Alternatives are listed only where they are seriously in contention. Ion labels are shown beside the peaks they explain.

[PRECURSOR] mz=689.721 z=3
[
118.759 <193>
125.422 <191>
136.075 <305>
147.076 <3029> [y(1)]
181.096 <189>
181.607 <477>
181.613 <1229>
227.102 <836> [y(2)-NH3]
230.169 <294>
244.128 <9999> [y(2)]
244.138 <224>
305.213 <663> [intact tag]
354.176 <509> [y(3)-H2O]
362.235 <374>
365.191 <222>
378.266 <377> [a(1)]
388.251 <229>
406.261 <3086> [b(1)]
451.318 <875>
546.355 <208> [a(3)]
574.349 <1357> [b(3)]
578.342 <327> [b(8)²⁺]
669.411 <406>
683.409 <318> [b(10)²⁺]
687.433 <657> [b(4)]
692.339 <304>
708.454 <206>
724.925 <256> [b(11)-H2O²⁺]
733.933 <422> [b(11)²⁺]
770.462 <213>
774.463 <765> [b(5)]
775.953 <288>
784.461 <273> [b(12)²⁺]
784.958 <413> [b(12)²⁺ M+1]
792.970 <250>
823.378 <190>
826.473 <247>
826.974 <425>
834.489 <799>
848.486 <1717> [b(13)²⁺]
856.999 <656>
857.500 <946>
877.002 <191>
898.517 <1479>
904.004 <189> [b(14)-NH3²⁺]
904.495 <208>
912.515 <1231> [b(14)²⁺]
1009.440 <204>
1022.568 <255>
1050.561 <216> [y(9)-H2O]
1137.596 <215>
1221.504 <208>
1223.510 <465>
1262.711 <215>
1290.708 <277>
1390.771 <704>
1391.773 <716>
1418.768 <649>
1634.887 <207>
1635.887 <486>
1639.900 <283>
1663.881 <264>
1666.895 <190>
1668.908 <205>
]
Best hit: [+304.2071]-TPALSPQRPLTTQQPQ
P(correct): 0.99
Lower-ranked matches: n/a
Modifications: a TMTpro tag on the N-terminus | Elemental formula: C84[13C]7H152N24[15N]2O28 | Explained intensity: 61% | Backbone bonds with an ion: 11 of 15 | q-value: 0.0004 | Source protein: Synapsin-2 (SYN2, Q92777) | Position in protein: 421-436 | Organism: Homo sapiens | Precursor neutral mass: 2066.141 Da | Specificity: one end was not made by the enzyme | Order not shown by the fragments: P2-A3, P6-R8, P9-L10

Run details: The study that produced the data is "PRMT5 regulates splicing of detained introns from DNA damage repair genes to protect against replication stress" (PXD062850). The sample was taken from Homo sapiens. The study asks why Merkel cell carcinoma cells are sensitive to PRMT5 inhibition. Cells were treated with a PRMT5 inhibitor for 4, 8 or 12 days and profiled by multiplexed TMT proteomics, alongside CRISPR screening and transcriptome analysis of detained intron splicing. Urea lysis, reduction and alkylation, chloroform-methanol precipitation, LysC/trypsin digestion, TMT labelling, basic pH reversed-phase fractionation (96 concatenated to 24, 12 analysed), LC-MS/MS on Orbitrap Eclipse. Conditions of this sample: material: Merkel cell carcinoma cells. Protease used: trypsin. Spectra were acquired by HCD fragmentation; the instrument was Orbitrap Eclipse.